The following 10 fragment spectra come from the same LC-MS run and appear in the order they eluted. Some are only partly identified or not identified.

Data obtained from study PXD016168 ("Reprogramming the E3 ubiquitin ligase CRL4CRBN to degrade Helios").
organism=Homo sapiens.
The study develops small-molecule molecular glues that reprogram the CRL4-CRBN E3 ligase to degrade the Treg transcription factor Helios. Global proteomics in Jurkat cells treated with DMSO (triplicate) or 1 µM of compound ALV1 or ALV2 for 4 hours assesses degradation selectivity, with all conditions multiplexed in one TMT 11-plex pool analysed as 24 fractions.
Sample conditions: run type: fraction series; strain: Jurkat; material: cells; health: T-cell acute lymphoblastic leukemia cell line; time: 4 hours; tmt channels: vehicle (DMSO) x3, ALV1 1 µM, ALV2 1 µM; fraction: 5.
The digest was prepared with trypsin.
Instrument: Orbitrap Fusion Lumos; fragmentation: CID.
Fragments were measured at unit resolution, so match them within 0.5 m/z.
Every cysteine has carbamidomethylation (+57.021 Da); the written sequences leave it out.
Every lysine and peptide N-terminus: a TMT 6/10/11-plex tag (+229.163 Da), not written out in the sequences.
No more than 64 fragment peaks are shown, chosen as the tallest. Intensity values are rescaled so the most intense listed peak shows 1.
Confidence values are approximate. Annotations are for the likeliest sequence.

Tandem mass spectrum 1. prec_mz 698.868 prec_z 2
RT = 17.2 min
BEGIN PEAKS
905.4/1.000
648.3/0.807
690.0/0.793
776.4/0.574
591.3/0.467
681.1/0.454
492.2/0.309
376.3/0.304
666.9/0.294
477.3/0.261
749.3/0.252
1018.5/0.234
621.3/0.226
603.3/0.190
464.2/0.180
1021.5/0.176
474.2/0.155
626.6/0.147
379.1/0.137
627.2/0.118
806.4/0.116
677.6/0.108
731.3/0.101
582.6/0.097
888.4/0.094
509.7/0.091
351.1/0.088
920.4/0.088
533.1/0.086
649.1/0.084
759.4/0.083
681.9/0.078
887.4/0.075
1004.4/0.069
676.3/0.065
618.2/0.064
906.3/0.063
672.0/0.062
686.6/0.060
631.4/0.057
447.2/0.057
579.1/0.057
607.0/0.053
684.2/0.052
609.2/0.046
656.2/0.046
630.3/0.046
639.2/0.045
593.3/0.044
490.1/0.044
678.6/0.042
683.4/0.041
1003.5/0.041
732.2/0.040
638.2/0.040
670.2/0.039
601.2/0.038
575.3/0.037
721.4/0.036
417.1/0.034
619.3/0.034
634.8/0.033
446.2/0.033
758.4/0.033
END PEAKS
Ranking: no peptide assigned

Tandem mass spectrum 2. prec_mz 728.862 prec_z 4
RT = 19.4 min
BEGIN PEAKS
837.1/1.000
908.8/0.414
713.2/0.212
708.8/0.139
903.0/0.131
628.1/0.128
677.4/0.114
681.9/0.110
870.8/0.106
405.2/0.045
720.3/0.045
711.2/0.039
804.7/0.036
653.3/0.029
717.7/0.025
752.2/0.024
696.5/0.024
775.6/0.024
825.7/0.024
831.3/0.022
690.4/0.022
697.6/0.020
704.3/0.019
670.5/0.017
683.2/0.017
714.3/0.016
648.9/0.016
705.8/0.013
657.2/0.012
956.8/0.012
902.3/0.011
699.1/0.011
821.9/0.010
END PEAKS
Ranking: not identified

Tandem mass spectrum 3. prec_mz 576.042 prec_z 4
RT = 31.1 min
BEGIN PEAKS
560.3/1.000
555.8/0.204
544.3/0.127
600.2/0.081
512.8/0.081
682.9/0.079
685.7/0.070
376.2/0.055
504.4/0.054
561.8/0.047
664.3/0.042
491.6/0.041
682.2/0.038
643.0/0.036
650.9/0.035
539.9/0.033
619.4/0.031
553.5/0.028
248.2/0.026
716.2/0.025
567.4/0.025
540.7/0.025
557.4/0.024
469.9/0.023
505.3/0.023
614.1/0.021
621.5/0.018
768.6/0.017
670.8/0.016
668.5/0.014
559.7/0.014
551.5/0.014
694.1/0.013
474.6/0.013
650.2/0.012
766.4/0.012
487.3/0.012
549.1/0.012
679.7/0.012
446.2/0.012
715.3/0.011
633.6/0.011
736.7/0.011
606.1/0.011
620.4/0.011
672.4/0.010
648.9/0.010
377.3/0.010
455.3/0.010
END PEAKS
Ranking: no confident match

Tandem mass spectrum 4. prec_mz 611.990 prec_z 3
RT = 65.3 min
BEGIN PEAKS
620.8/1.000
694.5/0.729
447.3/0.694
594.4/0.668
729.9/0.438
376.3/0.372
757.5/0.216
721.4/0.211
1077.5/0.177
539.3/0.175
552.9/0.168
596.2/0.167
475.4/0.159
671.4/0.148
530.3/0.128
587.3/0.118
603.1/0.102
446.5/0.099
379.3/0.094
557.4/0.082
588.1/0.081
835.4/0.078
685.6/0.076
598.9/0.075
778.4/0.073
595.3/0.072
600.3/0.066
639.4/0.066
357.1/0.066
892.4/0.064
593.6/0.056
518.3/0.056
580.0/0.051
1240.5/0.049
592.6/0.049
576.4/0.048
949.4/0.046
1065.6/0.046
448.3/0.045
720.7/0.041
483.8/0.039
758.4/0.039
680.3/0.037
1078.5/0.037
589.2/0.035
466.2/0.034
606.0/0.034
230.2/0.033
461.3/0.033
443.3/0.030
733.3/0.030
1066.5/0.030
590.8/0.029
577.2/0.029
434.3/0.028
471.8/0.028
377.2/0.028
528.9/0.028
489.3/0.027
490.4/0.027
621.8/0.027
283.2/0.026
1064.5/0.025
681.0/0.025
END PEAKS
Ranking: none found

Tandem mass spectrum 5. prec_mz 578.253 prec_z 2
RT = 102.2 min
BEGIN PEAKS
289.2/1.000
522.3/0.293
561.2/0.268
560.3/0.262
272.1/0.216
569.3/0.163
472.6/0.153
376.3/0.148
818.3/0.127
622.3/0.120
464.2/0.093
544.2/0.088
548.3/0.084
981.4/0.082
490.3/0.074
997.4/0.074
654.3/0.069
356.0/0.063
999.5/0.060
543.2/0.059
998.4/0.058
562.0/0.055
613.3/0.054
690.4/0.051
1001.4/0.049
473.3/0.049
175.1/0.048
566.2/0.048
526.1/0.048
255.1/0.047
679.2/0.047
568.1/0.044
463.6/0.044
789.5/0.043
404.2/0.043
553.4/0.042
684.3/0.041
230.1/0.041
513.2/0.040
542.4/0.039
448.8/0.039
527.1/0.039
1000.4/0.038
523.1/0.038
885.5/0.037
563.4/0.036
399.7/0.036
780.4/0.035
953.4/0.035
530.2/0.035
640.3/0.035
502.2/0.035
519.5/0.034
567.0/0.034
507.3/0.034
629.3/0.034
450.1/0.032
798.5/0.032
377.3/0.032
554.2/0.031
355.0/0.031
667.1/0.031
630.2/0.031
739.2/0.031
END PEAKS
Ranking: no confident match

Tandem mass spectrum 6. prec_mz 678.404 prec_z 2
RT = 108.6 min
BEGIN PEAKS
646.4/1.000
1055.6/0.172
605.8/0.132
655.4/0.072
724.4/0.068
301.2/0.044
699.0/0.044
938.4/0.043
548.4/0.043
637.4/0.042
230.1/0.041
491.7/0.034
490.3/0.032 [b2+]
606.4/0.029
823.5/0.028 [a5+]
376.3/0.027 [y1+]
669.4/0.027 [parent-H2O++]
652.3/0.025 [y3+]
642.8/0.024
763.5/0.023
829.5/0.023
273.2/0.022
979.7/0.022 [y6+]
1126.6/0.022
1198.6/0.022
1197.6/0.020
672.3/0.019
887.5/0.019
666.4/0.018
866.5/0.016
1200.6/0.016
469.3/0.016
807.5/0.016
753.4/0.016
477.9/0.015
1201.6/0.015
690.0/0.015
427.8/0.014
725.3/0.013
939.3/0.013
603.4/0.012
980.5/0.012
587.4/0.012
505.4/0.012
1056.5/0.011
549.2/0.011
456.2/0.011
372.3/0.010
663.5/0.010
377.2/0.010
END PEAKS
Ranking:
1. M[Oxidation]ILTFEK (prob. 0.90)
Theoretical neutral mass: 1354.7936 Da

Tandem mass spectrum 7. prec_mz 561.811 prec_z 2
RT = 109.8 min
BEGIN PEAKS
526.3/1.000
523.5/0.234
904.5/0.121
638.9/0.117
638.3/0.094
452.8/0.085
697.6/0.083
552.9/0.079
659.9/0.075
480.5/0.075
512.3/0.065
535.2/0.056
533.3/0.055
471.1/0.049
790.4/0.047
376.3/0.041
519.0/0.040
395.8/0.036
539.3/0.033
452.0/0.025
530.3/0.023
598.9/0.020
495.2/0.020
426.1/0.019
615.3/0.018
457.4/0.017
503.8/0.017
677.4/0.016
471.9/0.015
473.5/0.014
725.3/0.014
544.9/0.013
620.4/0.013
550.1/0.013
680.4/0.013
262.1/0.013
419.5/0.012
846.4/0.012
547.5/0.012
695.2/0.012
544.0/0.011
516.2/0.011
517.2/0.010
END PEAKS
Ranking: no reliable match

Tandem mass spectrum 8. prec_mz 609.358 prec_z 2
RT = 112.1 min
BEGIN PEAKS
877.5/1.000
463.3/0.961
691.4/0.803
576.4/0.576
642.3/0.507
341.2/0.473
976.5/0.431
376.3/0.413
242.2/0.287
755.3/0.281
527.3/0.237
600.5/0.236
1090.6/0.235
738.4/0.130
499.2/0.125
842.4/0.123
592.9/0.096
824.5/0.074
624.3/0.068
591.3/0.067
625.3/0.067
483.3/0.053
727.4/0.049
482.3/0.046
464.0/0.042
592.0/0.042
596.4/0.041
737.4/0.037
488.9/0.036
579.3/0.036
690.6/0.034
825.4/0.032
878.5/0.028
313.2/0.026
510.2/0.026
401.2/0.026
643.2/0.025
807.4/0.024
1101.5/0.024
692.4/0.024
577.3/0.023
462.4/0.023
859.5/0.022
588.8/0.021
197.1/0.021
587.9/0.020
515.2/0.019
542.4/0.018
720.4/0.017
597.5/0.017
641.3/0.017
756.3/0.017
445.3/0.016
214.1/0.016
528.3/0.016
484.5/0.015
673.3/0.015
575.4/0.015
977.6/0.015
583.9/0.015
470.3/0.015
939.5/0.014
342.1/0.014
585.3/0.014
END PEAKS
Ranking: no confident match

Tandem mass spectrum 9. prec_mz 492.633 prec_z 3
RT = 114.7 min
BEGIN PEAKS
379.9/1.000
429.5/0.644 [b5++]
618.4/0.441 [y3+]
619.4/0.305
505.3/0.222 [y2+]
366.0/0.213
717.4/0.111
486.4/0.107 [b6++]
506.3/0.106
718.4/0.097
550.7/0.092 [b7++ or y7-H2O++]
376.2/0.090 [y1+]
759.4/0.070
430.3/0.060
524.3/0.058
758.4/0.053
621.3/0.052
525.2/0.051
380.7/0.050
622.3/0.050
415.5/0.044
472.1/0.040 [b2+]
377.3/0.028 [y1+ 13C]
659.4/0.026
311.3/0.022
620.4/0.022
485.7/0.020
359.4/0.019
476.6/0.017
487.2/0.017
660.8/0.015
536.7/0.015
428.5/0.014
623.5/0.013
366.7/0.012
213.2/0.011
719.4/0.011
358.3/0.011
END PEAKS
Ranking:
1. ELRETLEK (prob. 0.90)
2. FFPHVLEK isolated at M+1 (prob. 0.05)
Theoretical neutral mass: 1474.8761 Da
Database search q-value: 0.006

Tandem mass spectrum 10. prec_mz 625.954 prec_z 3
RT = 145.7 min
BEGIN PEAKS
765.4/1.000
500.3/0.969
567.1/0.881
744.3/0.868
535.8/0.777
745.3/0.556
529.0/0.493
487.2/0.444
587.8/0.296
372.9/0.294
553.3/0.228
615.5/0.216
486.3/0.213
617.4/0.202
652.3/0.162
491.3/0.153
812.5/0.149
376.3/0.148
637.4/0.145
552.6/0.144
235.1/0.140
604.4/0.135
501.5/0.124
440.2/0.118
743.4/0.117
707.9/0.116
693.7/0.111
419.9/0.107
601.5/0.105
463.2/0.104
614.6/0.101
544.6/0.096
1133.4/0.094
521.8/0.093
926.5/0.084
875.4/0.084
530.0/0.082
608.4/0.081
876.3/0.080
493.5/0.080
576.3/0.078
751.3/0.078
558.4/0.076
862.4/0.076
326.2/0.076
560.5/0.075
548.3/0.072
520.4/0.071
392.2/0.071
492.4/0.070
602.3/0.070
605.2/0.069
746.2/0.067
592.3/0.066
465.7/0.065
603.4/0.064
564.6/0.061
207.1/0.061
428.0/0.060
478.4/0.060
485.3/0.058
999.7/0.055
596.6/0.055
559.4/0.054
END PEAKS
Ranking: none found